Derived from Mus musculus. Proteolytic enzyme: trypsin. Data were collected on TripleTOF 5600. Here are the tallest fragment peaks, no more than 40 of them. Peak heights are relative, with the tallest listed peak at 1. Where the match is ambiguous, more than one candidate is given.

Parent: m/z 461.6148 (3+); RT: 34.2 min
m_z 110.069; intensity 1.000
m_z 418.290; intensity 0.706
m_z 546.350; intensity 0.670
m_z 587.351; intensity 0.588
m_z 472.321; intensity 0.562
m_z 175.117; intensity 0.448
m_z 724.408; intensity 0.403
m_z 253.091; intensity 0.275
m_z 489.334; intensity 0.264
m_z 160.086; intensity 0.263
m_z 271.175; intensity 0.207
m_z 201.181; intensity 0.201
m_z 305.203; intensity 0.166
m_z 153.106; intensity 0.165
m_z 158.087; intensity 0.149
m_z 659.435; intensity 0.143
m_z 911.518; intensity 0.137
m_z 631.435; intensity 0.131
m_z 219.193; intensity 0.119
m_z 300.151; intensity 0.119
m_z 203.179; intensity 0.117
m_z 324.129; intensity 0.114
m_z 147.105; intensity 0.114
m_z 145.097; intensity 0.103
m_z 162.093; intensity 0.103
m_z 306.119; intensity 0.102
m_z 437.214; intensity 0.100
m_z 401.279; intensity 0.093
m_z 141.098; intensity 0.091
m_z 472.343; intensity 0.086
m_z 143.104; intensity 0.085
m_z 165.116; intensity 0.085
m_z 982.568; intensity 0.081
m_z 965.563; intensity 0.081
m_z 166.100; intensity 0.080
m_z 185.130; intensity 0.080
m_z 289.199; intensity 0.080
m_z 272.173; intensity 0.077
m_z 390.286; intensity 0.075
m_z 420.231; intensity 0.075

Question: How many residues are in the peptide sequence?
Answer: The peptide is 10 residues long.

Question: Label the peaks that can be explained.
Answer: [(175.117, "y1+"), (401.279, "y3+"), (472.321, "y4+"), (587.351, "y5+"), (724.408, "y6+"), (965.563, "y9+"), (418.290, "b1+"), (489.334, "b2+"), (546.350, "b3+"), (659.435, "b4+"), (911.518, "b6+"), (982.568, "b7+"), (271.175, "y2-NH3+"), (253.091, "int(HD)"), (300.151, "int(DAI)"), (324.129, "int(HDA)"), (437.214, "int(LHDA)"), (110.069, "H immonium")]

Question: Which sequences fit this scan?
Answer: (+304.21)-LAGLHDAILR
How sure: high, 99%

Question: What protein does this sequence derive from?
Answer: Iron-sulfur clusters transporter ABCB7, mitochondrial (Abcb7, Q61102), residues 584 to 593.

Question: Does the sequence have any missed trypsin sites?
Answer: Zero.